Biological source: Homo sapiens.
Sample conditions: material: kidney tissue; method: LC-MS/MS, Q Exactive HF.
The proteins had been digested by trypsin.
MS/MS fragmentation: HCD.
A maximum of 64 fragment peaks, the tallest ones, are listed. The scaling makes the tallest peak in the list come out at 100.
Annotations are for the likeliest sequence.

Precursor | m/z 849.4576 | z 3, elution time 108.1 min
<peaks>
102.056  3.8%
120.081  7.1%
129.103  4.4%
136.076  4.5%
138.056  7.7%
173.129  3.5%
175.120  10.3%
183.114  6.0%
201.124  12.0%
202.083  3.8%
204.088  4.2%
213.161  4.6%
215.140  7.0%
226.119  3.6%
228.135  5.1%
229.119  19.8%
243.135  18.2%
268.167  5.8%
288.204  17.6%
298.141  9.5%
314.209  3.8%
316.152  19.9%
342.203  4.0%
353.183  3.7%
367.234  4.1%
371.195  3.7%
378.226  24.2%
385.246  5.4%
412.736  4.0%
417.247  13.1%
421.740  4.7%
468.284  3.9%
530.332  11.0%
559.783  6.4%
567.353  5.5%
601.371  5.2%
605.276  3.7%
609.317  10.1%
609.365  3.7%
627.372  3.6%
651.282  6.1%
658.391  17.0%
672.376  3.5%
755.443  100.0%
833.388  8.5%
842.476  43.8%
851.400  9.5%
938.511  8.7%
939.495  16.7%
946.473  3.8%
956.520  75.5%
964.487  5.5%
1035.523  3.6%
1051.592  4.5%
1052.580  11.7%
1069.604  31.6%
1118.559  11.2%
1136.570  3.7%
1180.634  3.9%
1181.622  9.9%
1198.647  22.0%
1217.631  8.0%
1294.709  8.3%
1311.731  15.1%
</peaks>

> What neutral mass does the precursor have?
Neutral mass = 3 × (m/z − 1.00728) = 2545.351 Da.

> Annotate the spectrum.
175.12 -> y1, 288.20 -> y2, 417.25 -> y3, 530.33 -> y4, 601.37 -> y5, 658.39 -> y6, 755.44 -> y7, 378.23 -> y7++, 842.48 -> y8, 421.74 -> y8++, 956.52 -> y9, 1069.60 -> y10, 1198.65 -> y11, 1311.73 -> y12, 229.12 -> b2, 316.15 -> b3, 651.28 -> b6, 851.40 -> b8, 964.49 -> b9, 1035.52 -> b10, 1136.57 -> b11, 412.74 -> y8-H2O++, 938.51 -> y9-H2O, 939.50 -> y9-NH3, 1051.59 -> y10-H2O, 1052.58 -> y10-NH3, 1180.63 -> y11-H2O, 1181.62 -> y11-NH3, 1294.71 -> y12-NH3, 298.14 -> b3-H2O, 833.39 -> b8-H2O, 946.47 -> b9-H2O, 1118.56 -> b11-H2O, 1217.63 -> b12-H2O, 201.12 -> a2, 202.08 -> int. NS, 213.16 -> int. VL, 215.14 -> int. LE-CO, 226.12 -> int. PGA, 228.14 -> int. LN, 243.14 -> int. LE, 314.21 -> int. TVL, 342.20 -> int. VLE, 371.20 -> int. GAIE, 385.25 -> int. TVLA, 102.06 -> Imm-E, 120.08 -> Imm-F

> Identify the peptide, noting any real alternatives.
LDSMGFTVLATVLELNSPGAIELR
ID confidence: 0.99
Other contenders: none

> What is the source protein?
11-beta-hydroxysteroid dehydrogenase type 2 (HSD11B2, P80365), residues 102 to 125.

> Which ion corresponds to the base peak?
The peak at m/z 755.443 is y7: the last 7 residues (PGAIELR), charge 1+.